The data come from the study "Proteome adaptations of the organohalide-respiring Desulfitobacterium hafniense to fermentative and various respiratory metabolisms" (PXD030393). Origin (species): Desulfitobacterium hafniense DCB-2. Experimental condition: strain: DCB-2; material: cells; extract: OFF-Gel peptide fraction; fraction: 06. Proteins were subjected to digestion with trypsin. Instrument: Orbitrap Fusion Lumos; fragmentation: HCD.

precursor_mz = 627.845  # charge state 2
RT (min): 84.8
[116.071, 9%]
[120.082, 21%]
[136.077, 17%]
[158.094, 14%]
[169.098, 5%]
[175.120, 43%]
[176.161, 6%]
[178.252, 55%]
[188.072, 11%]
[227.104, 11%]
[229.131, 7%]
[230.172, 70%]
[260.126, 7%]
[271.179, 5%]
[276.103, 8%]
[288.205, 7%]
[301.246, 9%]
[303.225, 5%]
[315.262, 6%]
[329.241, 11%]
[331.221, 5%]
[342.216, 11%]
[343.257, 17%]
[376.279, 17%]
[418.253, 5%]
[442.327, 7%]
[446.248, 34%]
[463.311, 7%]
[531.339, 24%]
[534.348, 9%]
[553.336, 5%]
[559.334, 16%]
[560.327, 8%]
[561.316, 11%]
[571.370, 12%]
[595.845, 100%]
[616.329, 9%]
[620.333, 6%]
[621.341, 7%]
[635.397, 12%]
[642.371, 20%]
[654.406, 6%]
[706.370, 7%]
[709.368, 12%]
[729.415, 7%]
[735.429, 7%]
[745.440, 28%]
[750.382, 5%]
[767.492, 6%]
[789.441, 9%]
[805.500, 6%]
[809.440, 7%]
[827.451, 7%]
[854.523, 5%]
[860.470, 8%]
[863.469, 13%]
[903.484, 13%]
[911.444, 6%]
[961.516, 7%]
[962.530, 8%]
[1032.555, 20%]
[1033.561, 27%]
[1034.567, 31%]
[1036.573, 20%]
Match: [TMT6plex]-TDIM[Oxidation]FNLR - 99%
Mods: a TMT 6/10/11-plex tag on the N-terminus and oxidation on M4
Elemental formula: C52[13C]4H92N13[15N]O16S
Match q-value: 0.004
Source protein: Putative cell wall binding repeat 2-containing protein (Dhaf_4506, B8FWK9)
Position in protein: 120-127
Organism: Desulfitobacterium hafniense
Observed mass: 1253.675 Da
Stretches of unproven order: F5-N6
Peaks accounted for:
120.082 → immonium F
158.094 → y1-NH3
175.120 → y1
230.172 → cleaved tag
271.179 → y2-NH3
288.205 → y2
303.225 → a1
331.221 → b1
418.253 → a2
446.248 → b2
531.339 → a3
559.334 → b3
595.845 → precursor-CH4SO^2+
642.371 → b4-CH4SO
706.370 → b4
745.440 → y6-CH4SO
789.441 → b5-CH4SO
809.440 → y6
860.470 → y7-CH4SO
903.484 → b6-CH4SO